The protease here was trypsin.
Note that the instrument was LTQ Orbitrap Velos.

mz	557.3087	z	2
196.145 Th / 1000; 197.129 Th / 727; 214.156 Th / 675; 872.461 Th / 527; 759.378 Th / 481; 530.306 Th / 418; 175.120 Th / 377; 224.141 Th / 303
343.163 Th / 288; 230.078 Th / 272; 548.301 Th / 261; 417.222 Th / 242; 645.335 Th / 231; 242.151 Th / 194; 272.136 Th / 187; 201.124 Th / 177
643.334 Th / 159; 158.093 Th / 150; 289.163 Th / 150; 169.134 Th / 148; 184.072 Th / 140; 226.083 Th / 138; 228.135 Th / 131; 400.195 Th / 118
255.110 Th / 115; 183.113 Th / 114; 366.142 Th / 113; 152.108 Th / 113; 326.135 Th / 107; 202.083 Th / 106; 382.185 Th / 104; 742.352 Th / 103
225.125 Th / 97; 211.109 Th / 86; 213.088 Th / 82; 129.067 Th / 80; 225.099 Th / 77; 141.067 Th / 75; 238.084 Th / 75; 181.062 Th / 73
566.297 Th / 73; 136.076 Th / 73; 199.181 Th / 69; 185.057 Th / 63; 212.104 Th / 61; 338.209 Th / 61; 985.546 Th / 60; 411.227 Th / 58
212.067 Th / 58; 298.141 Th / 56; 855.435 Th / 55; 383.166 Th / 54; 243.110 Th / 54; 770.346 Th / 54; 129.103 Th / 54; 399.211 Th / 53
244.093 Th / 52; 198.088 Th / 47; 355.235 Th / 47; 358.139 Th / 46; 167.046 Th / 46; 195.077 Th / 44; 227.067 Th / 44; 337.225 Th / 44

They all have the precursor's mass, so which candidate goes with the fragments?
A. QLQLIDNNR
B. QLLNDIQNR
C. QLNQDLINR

Option B. How many b and y ions match? 5 for A, 10 for B and 5 for C.

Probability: 99%
Ions assigned: 158.093 y1-NH3, 175.120 y1, 202.083 int. ND-CO, 214.156 a2, 224.141 b2-H2O, 225.125 b2-NH3, 228.135 int. LN, 230.078 int. ND, 242.151 b2, 243.110 int. QN, 272.136 y2-NH3, 289.163 y2, 337.225 b3-H2O, 338.209 b3-NH3, 343.163 int. LND, 355.235 b3, 399.211 y3-H2O, 400.195 y3-NH3, 417.222 y3, 530.306 y4, 548.301 p-H2O++, 566.297 b5-H2O, 645.335 y5, 742.352 y6-NH3, 759.378 y6, 855.435 y7-NH3, 872.461 y7, 985.546 y8